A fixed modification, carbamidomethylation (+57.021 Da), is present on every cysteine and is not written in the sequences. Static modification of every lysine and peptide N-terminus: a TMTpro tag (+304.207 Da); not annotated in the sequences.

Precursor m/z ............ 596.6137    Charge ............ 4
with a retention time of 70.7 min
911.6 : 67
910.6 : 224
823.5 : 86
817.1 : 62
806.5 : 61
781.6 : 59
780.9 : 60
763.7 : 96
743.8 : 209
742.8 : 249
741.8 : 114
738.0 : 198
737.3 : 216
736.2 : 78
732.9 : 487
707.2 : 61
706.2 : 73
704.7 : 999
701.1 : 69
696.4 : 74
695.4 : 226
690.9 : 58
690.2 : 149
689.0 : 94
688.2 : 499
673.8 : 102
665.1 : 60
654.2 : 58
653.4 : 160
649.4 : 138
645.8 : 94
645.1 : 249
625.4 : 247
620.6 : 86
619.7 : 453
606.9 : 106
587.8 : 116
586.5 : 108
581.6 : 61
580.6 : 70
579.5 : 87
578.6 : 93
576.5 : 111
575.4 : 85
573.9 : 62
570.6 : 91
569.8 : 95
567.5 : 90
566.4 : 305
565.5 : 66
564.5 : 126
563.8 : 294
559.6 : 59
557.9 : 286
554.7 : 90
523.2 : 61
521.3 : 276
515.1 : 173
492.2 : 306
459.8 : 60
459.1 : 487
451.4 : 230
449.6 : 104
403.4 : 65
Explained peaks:
451.4  y1 +K
566.4  y2 +D
695.4  y3 +E
823.5  y4 +Q
910.6  y5 +S
573.9  y7++ +HV
619.7  b8++
688.2  b9++ +H
459.1  b9+++
492.2  b10+++ +V
806.5  y4-NH3
567.5  y2 M+1
696.4  y3 M+1
911.6  y5 M+1
Peptide candidates: {"RPLILQLVHVSQEDK": "99%"}
Calculated mass: 2382.4244 Da
Error: +0.5 ppm
Cleavages seen: 7 of 14
From protein: Dynamin-1-like protein (DNM1L, O00429)
Protein positions: 61-75
Species: Homo sapiens
Neutral mass: 2382.426 Da

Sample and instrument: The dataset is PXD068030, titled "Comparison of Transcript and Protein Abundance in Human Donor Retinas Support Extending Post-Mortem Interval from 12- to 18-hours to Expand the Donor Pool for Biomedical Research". Source species: Homo sapiens. The sample: material: retina (macular punch inferior to fovea); mixed in multiplex: post-mortem interval 12 h and 18 h, 7 donors; fraction: high pH fraction 40% acetonitrile. The sample was digested using trypsin. Acquired on Orbitrap Eclipse with CID. Expect fragment mass errors of up to 0.5 m/z.